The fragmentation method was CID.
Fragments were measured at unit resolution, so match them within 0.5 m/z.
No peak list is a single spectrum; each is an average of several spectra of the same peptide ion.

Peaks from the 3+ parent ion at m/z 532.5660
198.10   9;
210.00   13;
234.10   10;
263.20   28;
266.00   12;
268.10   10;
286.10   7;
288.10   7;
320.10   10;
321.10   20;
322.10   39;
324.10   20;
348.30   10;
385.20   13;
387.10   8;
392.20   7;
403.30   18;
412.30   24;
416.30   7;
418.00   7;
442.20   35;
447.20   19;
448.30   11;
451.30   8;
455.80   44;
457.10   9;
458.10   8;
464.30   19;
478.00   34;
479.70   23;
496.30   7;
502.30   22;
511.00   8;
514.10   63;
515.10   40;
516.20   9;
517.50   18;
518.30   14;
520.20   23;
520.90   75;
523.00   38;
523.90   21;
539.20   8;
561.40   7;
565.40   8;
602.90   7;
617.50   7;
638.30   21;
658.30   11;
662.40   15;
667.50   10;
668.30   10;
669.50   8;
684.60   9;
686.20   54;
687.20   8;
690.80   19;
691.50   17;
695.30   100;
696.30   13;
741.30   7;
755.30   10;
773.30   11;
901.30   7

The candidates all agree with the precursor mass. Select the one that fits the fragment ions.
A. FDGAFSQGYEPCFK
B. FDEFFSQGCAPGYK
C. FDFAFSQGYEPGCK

Answer: B
b and y ion matches: 5 for A, 16 for B and 4 for C.

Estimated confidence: 99%
Assignments: [(263.20, "b2"), (348.30, "y7 2+"), (392.20, "b3"), (412.30, "y8 2+"), (442.20, "b7-H2O 2+"), (451.30, "b7 2+"), (455.80, "y9 2+"), (464.30, "y4"), (479.70, "b8 2+"), (539.20, "b4"), (602.90, "y11 2+"), (638.30, "y6"), (658.30, "a5 or y12-H2O 2+"), (667.50, "y12 2+"), (668.30, "b5-H2O"), (686.20, "b5"), (687.20, "b5 M+1"), (695.30, "y7"), (696.30, "y7 M+1"), (755.30, "b6-H2O"), (773.30, "b6"), (901.30, "b7")]